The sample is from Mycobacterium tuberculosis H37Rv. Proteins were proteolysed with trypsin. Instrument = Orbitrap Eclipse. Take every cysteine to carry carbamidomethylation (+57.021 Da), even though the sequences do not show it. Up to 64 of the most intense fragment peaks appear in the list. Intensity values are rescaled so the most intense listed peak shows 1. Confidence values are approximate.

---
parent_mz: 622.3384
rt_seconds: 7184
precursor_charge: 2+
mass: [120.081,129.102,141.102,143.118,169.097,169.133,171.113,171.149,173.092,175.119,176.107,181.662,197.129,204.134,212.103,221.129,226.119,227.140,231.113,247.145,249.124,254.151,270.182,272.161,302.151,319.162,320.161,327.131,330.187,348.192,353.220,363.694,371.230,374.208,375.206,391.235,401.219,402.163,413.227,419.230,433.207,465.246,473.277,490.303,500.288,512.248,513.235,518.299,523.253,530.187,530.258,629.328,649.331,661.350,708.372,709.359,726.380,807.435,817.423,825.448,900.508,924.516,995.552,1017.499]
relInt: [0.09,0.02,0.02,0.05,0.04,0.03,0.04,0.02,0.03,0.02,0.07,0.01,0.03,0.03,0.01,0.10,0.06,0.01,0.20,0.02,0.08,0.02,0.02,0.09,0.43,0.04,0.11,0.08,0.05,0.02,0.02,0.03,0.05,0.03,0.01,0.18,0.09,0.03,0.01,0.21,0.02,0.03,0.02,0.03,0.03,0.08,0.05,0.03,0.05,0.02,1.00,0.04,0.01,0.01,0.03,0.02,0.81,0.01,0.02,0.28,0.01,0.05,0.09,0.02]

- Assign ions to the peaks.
  imm. F = 120.081 | y1-H2O = 129.102 | internal-AV-CO = 143.118 | internal-VP-CO = 169.133 | internal-AV = 171.113 | internal-TA = 173.092 | internal-VP = 197.129 | y2 = 204.134 | internal-PN = 212.103 | a2 = 221.129 | b2-H2O = 231.113 | b2 = 249.124 | internal-TAV-H2O = 254.151 | internal-AVV = 270.182 | internal-TAV = 272.161 | b3-H2O = 302.151 | y3 = 319.162 | b3 = 320.161 | internal-PND = 327.131 | y7++ = 363.694 | internal-TAVV = 371.230 | a4 = 391.235 | b4-H2O = 401.219 | y8++ = 413.227 | b4 = 419.230 | y4 = 433.207 | a5 = 490.303 | b5-H2O = 500.288 | y5-H2O = 512.248 | y5-NH3 = 513.235 | b5 = 518.299 | internal-PVPND = 523.253 | y5 = 530.258 | y6 = 629.328 | y7-H2O = 708.372 | y7-NH3 = 709.359 | y7 = 726.380 | y8-H2O = 807.435 | y8 = 825.448 | y9 = 924.516 | y10 = 995.552

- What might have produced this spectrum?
  FTAVVPVPNDGK (0.99)

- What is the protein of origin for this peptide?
  (3R)-hydroxyacyl-ACP dehydratase subunit HadB (hadB, I6WYY7), residues 87 to 98.

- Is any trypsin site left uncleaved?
  Zero missed sites.

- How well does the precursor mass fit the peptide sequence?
  Theoretical m/z = 622.3377, thus error = +1.1 ppm.